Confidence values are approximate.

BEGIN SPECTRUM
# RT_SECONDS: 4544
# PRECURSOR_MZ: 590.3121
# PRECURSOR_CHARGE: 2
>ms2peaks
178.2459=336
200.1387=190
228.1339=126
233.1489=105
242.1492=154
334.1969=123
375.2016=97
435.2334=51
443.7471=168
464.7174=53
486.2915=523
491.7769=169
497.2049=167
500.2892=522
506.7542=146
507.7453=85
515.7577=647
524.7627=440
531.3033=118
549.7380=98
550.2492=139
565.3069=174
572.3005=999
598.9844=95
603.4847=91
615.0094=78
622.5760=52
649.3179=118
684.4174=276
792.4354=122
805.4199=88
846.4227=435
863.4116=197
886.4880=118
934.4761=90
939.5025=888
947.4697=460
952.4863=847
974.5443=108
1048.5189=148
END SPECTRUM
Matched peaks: 233.1489 [y(2) +TI], 334.1969 [y(3) +T], 649.3179 [y(5) +WE], 805.4199 [y(6) +R], 952.4863 [y(7) +F], 228.1339 [b(2) +NI], 375.2016 [b(3) +F], 531.3033 [b(4) +R], 846.4227 [b(6) +WE], 947.4697 [b(7) +T], 1048.5189 [b(8) +T], 524.7627 [b(8)(2+)], 934.4761 [y(7)-H2O], 515.7577 [b(8)-H2O(2+)], 200.1387 [a(2)]
Peptide candidates: {"NIFRWETTI": "99%"}
Chemical formula: C55H82N14O15 | Intensity explained: 41% | Backbone bonds with an ion: 6 of 8 | Neutral mass: 1178.610 Da | Order not fixed by the main ion series: N1-I2, W5-E6
Likely also present: IQFNLRNLY, charge 2, m/z 590.83; its peaks: 242.1492 [b(2)], 565.3069 [y(4)], 792.4354 [y(6)], 886.4880 [b(7)], 939.5025 [y(7)]

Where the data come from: Origin (species): Homo sapiens. Sample conditions: material: CD34-enriched hematopoietic progenitor cells from mobilized blood; clinical group: benign (no hematological malignancy); extract: HLA class I peptides (W6/32 immunoaffinity); method: nano-LC-MS/MS, Orbitrap Fusion Lumos, CID, positive. Protease digestion: not performed. Fragmentation was carried out by CID.